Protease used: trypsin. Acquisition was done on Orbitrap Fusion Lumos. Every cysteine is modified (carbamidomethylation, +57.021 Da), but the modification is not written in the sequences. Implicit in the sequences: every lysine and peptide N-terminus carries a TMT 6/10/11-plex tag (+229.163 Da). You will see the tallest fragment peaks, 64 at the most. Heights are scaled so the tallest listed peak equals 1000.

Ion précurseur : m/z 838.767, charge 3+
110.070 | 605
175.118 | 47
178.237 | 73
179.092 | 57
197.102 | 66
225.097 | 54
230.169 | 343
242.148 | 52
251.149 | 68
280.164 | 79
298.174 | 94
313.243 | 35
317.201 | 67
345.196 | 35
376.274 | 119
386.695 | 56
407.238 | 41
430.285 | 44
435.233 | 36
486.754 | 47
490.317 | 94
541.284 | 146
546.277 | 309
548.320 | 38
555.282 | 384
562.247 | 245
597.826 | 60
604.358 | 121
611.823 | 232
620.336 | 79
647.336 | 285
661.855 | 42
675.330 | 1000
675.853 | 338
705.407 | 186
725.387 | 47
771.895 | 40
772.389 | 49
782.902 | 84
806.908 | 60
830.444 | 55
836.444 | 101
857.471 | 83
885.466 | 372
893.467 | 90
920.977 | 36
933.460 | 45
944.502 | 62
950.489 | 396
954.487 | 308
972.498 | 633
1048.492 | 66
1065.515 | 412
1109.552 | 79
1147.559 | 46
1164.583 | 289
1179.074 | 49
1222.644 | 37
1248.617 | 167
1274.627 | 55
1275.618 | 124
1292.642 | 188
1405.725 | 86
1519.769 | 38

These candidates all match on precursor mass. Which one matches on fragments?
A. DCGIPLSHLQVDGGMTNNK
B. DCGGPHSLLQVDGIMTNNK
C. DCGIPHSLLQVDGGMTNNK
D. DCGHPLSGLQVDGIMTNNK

A.

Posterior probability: 99%
Assigned peaks:
- 110.070: imm. H
- 197.102: SH-CO internal
- 225.097: SH internal
- 230.169: tag ion
- 242.148: LQ internal
- 251.149: HL internal
- 280.164: PLS-H2O internal
- 298.174: PLS internal
- 317.201: a1+
- 345.196: b1+
- 376.274: y1+
- 435.233: PLSH internal
- 490.317: y2+
- 546.277: b8-H2O++
- 548.320: PLSHL internal
- 555.282: b8++
- 562.247: b3+
- 604.358: y3+
- 611.823: b9++
- 647.336: a4+
- 675.330: b4+
- 675.853: b10++
- 705.407: y4+
- 725.387: b11++
- 771.895: y12++
- 772.389: b5+
- 782.902: b12++
- 836.444: y5+
- 857.471: a6+
- 885.466: b6+
- 893.467: y6+
- 933.460: y7-NH3+
- 944.502: a7+
- 950.489: y7+
- 954.487: b7-H2O+
- 972.498: b7+
- 1048.492: y8-NH3+
- 1065.515: y8+
- 1109.552: b8+
- 1147.559: y9-NH3+
- 1164.583: y9+
- 1222.644: b9+
- 1274.627: y10-H2O+
- 1275.618: y10-NH3+
- 1292.642: y10+
- 1405.725: y11+